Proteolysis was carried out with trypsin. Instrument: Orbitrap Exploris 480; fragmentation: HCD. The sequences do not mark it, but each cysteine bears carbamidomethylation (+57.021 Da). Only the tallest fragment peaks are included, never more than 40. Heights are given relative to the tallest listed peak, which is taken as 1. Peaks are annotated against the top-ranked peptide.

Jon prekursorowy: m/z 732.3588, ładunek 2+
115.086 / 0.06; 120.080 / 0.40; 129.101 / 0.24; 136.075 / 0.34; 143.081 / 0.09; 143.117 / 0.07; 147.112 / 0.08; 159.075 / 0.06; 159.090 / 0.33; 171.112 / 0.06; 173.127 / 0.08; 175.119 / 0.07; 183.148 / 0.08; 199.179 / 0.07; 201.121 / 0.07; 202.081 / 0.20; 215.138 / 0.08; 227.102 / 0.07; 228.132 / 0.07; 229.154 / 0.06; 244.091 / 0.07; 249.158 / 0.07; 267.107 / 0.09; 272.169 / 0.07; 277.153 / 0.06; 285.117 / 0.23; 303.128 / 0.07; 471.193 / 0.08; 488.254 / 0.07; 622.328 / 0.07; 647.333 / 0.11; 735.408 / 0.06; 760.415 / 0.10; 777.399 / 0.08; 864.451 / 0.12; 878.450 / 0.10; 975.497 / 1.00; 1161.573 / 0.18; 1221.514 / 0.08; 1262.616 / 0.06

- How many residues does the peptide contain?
  Length: 12 residues.

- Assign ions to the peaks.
  y8+ 975.497 | imm. F 120.080 | imm. W 159.090 | b3-H2O+ 285.117 | b2+ 202.081 | y9+ 1161.573 | y7+ 878.450 | b4-H2O+ 471.193 | y6+ 777.399 | y8++ 488.254 | b3+ 303.128 | y1+ 175.119 | y2+ 272.169 | y10+ 1262.616

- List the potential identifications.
  * NSTWPTTWFAPR (prob. 99%)

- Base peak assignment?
  The peak at m/z 975.497 is assigned to y8+, which represents the last 8 residues (PTTWFAPR), charge 1+.